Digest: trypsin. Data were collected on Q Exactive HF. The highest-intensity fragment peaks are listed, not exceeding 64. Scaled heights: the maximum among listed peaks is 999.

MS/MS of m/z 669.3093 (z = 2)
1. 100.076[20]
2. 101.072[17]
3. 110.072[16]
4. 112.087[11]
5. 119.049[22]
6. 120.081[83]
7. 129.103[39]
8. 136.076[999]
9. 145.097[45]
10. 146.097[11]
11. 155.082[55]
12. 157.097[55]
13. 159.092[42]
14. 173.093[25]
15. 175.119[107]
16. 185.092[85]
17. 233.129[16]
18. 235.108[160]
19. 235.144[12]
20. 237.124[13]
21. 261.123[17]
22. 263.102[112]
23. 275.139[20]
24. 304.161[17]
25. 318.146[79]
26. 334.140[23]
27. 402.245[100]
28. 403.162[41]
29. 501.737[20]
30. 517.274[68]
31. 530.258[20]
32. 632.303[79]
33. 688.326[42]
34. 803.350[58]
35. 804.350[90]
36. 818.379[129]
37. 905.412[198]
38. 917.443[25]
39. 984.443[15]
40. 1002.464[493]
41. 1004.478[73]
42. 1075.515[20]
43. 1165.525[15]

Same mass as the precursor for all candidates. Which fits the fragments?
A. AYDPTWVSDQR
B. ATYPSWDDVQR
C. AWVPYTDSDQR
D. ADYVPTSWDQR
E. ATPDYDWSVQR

(B)

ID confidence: confident
Labelled peaks: 175.119 = y1, 402.245 = y3, 517.274 = y4, 632.303 = y5, 818.379 = y6, 905.412 = y7, 1002.464 = y8, 501.737 = y8 2+, 1165.525 = y9, 173.093 = b2, 155.082 = b2-H2O, 318.146 = b3-H2O, 145.097 = a2, 157.097 = int(PS-CO), 185.092 = int(PS), 233.129 = int(YP-CO), 261.123 = int(YP), 101.072 = Q immonium, 112.087 = R-NH3 immonium, 136.076 = Y immonium, 159.092 = W immonium